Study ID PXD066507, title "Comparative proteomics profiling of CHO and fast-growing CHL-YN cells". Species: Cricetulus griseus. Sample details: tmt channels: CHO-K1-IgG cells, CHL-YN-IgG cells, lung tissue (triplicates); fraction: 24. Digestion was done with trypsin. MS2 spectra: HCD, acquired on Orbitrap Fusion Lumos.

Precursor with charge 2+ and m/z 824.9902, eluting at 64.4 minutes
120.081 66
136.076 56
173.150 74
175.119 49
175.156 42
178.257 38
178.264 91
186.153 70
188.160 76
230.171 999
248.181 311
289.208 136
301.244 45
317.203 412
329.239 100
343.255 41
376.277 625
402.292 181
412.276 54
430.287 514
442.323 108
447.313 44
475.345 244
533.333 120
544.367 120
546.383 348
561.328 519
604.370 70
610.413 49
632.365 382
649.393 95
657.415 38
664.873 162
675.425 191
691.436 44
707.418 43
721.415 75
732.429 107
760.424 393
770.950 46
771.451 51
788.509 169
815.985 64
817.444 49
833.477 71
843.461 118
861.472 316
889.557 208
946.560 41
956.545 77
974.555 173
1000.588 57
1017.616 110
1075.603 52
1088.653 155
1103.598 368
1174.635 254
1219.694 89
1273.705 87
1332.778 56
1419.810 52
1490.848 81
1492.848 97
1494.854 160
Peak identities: {"376.28": "y_1", "475.35": "y_2", "546.38": "y_3", "675.43": "y_4", "788.51": "y_5", "889.56": "y_6", "1017.62": "y_7", "1088.65": "y_8", "1219.69": "y_9", "1332.78": "y_10", "317.20": "b_1", "430.29": "b_2", "561.33": "b_3", "632.37": "b_4", "760.42": "b_5", "861.47": "b_6", "974.56": "b_7", "1103.60": "b_8", "1174.64": "b_9", "1273.71": "b_10", "657.42": "y_4-H2O", "1000.59": "y_7-NH3", "412.28": "b_2-H2O", "843.46": "b_6-H2O", "956.55": "b_7-H2O", "289.21": "a_1", "402.29": "a_2", "533.33": "a_3", "604.37": "a_4", "732.43": "a_5", "833.48": "a_6", "946.56": "a_7", "1075.60": "a_8", "815.99": "prec-H2O²⁺", "230.17": "whole tag"}
Putative IDs:
1. [TMT6plex]-SLMAQTLEAVK[TMT6plex] (prob. 0.99)
Modifications: a TMT 6/10/11-plex tag on the N-terminus and a TMT 6/10/11-plex tag on K11; Error: +1.4 ppm; Explained intensity: 77%; Backbone bonds with an ion: 10 of 10; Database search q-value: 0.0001; Order not fixed by the main ion series: none